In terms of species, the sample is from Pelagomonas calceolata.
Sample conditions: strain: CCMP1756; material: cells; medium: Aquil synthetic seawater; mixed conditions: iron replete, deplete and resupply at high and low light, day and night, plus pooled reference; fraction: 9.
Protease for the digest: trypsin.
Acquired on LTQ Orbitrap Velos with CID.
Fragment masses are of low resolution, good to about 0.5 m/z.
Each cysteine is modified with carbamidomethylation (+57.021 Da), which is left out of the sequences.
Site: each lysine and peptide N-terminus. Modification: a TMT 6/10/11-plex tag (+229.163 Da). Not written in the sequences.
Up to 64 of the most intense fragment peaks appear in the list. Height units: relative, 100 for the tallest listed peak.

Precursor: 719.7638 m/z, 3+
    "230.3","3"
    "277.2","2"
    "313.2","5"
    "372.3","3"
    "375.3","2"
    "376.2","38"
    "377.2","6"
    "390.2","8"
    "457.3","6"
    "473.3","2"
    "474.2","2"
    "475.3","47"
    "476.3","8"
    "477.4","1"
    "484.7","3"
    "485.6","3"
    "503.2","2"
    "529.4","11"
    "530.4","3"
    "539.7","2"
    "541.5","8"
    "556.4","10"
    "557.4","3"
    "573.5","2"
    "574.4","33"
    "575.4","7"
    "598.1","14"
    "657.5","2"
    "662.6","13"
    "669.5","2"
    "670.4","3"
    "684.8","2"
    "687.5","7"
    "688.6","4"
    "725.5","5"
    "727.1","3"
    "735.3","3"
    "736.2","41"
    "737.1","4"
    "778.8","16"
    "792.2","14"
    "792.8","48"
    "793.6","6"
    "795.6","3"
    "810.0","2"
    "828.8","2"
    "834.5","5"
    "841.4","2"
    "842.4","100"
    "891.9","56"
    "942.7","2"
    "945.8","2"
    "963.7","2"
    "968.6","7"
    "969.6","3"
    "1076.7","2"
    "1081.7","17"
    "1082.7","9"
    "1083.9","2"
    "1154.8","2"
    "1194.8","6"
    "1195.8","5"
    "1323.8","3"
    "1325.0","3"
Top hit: WLPVGDAILEM(ox)IVVK
Posterior probability: 0.99
Chemical formula: C96[13C]8H171N19[15N]2O25S
Calculated monoisotopic mass: 2156.2685 Da
Precursor error: +0.5 ppm
Species: Pelagomonas calceolata
Neutral mass: 2156.270 Da
Marked peaks: y1 (376.2), y1 iso1 (377.2), y2-H2O (457.3), y2 (475.3), y2 iso1 (476.3), b7++ (484.7), b2 (529.4), b2 iso1 (530.4), b8++ (541.5), y3-H2O (556.4), y3 (574.4), y3 iso1 (575.4), b9++ (598.1), b10++ (662.6), y4-H2O (669.5), y4 (687.5), b4 (725.5), b11-H2O++ (727.1), b11++ (736.2), b12++ (792.8), y5 (834.5), b13++ (842.4), b14++ (891.9), b7 (968.6), b7 iso1 (969.6), y7 (1076.7), b8 (1081.7), b8 iso1 (1082.7), b9 (1194.8), b9 iso1 (1195.8), b10 (1323.8), b10 iso1 (1325.0)